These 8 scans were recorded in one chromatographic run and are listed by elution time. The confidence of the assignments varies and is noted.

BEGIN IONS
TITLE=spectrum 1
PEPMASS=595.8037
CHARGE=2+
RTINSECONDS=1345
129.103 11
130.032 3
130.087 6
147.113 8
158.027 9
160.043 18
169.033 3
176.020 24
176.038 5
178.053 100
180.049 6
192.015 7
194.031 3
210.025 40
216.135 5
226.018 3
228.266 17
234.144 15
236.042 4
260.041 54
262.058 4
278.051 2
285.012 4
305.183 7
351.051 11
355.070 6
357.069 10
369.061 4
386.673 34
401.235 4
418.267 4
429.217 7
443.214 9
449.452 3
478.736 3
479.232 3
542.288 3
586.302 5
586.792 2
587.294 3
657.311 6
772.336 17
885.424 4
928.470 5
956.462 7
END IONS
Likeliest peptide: RTFHDDLASK at M+1
Est. probability: 0.99
Molecular formula: C51H80N16O17
Ions assigned:
386.673 → b6^2
772.336 → b6
234.144 → y2
129.103 → y1-18
443.214 → b7^2
147.113 → y1
956.462 → b8
305.183 → y3
130.087 → y1-17
657.311 → b5
928.470 → a8
216.135 → y2-18
586.302 → precursor-18^2
885.424 → b7
401.235 → y4-17
418.267 → y4
478.736 → b8^2
587.294 → precursor-17^2 13C
542.288 → b4
586.792 → precursor-17^2

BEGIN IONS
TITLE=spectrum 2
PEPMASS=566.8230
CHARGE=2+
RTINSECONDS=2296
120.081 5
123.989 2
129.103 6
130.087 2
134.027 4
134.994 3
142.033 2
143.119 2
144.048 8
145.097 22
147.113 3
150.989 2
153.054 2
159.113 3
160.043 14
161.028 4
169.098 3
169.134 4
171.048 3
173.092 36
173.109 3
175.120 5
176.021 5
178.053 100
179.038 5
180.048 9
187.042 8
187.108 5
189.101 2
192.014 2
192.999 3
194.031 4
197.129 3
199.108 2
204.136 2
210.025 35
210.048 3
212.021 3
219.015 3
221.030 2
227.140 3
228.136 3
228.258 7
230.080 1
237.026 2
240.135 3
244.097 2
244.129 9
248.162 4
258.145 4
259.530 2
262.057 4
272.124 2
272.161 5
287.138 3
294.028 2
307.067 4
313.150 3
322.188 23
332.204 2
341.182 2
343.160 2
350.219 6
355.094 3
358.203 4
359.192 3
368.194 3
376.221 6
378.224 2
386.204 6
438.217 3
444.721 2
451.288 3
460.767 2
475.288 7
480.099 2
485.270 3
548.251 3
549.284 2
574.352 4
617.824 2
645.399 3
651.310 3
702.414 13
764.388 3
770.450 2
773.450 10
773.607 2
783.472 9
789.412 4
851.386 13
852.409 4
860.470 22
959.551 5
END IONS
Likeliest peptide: TAVSAGAVVQTK at M+1
Est. probability: 0.99
Molecular formula: C48H86N14O17
Ions assigned:
173.092 → b2
145.097 → a2
702.414 → y7
773.450 → y8
475.288 → y4
376.221 → y3
129.103 → y1-18
272.161 → b3
959.551 → y10
258.145 → internal AVS
574.352 → y5
248.162 → y2
358.203 → y3-18
228.136 → internal GAV
240.135 → internal AVS-18
645.399 → y6
359.192 → b4
147.113 → y1
378.224 → y8-18^2
341.182 → b4-18
130.087 → y1-17

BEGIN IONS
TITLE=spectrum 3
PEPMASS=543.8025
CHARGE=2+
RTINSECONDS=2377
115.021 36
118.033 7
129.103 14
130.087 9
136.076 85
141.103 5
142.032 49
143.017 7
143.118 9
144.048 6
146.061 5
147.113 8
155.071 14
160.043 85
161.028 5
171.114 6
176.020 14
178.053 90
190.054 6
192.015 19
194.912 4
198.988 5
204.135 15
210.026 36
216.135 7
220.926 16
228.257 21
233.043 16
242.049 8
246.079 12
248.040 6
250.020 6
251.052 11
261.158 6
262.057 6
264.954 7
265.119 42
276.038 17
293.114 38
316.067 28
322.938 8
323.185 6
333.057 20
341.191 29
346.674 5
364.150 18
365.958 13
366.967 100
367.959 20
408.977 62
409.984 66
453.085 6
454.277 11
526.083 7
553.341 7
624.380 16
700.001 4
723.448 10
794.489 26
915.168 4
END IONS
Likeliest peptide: YEAVAVIH(+57.02)K
Est. probability: 0.75
Also possible: something unlisted [0.25]
Ions assigned:
136.076 → immonium Y
265.119 → a2
293.114 → b2
341.191 → y2
794.489 → y7
364.150 → b3
624.380 → y5
129.103 → y1-18
454.277 → y3
723.448 → y6
130.087 → y1-17
147.113 → y1
553.341 → y4
323.185 → y2-18

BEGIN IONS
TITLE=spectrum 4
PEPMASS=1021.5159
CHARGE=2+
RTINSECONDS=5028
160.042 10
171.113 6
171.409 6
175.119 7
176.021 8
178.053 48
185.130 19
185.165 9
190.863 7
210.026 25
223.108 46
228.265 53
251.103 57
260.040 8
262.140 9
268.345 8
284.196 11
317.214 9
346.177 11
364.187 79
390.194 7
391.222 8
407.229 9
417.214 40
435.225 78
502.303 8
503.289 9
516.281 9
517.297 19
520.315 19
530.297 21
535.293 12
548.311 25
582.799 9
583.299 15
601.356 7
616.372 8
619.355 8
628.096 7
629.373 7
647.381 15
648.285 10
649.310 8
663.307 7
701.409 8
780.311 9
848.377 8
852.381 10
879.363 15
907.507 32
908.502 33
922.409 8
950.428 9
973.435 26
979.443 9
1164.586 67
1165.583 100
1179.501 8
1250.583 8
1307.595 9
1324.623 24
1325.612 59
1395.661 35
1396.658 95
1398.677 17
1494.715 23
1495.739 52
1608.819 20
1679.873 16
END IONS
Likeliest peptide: SYLALVAC(+57.02)PC(+57.02)PH(+57.02)VAEGLK
Est. probability: 0.75
Also possible: something unlisted [0.25]
Ions assigned:
364.187 → b3
435.225 → b4
1164.586 → y10
251.103 → b2
223.108 → a2
417.214 → b4-18
1395.661 → y12
907.507 → y8
548.311 → b5
1324.623 → y11
1494.715 → y13
530.297 → b5-18
520.315 → a5
185.130 → internal LA
517.297 → y5
647.381 → b6
284.196 → internal ALV
346.177 → b3-18
1307.595 → y11-17
317.214 → y3
582.799 → y10^2
407.229 → a4
616.372 → y6
629.373 → b6-18
171.113 → internal VA

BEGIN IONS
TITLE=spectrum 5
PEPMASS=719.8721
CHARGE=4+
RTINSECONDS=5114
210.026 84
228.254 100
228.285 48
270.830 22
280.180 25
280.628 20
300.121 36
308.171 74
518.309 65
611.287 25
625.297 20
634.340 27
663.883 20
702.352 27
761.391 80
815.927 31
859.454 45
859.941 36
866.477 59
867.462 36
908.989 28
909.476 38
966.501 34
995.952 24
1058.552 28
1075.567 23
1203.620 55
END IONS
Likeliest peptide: (+57.02)-HLPLDQPSDVSSLQVEHAYVNTLTR
Est. probability: 0.25
Also possible: H(+57.02)LPLDQPSDVSSLQVEHAYVNTLTR [0.15]; something unlisted [0.60]
Ions assigned for the first candidate:
761.391 → b6
308.171 → b2
518.309 → b4
866.477 → y7
1203.620 → y10
859.454 → y15^2
300.121 → internal PSD
966.501 → y17^2
815.927 → y14^2
1058.552 → y19^2
908.989 → y16^2
280.180 → a2

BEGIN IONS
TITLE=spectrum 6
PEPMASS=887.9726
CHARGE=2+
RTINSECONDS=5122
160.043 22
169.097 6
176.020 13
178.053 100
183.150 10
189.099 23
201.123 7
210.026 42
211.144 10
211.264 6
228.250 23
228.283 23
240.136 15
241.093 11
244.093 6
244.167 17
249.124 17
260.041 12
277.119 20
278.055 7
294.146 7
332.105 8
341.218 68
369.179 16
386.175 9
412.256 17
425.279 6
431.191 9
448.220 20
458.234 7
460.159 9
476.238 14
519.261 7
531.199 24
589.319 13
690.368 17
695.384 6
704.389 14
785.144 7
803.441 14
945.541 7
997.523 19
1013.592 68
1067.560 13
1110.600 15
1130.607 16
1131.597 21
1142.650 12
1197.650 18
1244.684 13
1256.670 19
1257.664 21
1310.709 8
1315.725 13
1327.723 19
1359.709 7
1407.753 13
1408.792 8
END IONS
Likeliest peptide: FEKPEEPIITLEEAK at M+2
Est. probability: 0.99
Molecular formula: C81H129N17O27
Ions assigned:
1013.592 → y9
277.119 → b2
690.368 → y6
249.124 → a2
476.238 → y4
803.441 → y7
589.319 → y5
1142.650 → y10
201.123 → y2-17

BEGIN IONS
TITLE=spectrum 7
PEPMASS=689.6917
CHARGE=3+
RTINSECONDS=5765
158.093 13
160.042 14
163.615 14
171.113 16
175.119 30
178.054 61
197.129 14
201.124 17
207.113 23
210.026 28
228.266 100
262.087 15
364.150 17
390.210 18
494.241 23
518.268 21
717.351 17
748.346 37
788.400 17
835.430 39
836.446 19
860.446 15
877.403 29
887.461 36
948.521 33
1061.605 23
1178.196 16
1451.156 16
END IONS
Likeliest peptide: ENLHIIDLLQETEQGTGR at M+1
Est. probability: 0.99
Molecular formula: C87H144N26O32
Ions assigned:
835.430 → b7
948.521 → b8
175.119 → y1
877.403 → y8
494.241 → b4
1061.605 → b9
518.268 → y5
390.210 → y4
158.093 → y1-17

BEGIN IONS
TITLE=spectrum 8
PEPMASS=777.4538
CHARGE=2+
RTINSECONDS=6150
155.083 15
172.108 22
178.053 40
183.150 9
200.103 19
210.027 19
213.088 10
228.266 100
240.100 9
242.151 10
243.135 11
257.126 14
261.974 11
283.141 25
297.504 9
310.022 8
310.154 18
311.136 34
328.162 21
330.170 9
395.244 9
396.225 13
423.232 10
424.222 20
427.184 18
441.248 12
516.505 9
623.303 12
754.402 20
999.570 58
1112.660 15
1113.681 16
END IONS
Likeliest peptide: QAGAILPDVDTLIVK at M+1
Est. probability: 0.90
Molecular formula: C70H121N17O22
Ions assigned:
999.570 → y9
311.136 → b4-17
172.108 → a2
328.162 → b4
424.222 → b5-17
200.103 → b2
310.154 → b4-18
427.184 → internal PDVD
1112.660 → y10
257.126 → b3
441.248 → b5
423.232 → b5-18
242.151 → internal GAI
213.088 → internal PD
330.170 → internal DTL
240.100 → b3-17

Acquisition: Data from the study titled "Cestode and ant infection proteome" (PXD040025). The sample comes from Temnothorax nylanderi. The peptides come from proteins digested with trypsin. For these measurements the instrument was Q Exactive HF and fragmentation was done by HCD.